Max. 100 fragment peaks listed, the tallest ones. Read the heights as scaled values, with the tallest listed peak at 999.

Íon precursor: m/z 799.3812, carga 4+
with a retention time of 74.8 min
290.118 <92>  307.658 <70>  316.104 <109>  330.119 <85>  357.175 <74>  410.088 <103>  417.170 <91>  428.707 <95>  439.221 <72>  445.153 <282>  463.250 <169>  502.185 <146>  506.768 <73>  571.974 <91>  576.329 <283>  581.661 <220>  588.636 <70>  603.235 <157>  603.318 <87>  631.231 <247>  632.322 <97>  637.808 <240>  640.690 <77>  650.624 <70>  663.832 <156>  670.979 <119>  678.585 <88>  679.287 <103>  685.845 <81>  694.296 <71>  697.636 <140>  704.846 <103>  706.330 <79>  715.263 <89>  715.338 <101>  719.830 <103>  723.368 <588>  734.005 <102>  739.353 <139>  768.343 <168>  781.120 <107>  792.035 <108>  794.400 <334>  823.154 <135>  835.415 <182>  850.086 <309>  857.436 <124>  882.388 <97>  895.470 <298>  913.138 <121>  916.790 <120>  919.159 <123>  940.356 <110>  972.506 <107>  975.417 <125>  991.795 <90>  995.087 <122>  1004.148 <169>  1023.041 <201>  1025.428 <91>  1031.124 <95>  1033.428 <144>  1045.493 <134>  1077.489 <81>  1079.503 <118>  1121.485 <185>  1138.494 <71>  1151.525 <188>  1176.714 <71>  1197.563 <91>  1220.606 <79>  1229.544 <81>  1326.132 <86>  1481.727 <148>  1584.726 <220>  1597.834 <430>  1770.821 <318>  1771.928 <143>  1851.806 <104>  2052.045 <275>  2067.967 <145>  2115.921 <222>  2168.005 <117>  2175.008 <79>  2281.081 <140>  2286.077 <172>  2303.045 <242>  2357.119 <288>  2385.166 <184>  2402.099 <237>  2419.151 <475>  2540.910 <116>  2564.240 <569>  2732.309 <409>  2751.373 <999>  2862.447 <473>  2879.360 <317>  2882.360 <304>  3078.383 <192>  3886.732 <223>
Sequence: DAEEWFHTKSAELN[-17.0265]KEVSTNTAM[+15.9949]IQTSK
Est. probability: 0.30
Alternatives: another sequence or form (confidence 0.70)
Fragment ions: 463.250 [y4], 576.329 [y5], 723.368 [y6], 794.400 [y7], 1197.563 [y11], 588.636 [y16+++], 2564.240 [y23], 2879.360 [y25], 445.153 [b4], 631.231 [b5], 706.330 [y6-NH3], 439.221 [y8-H2O++], 2732.309 [y24-H2O], 2168.005 [b19-H2O], 603.235 [a5]

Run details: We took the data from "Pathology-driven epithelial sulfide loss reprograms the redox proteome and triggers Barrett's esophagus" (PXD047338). Source organism: Homo sapiens. Recorded for this sample: material: esophageal biopsy. Digested with trypsin. What were the spectra measured on? timsTOF Pro 2.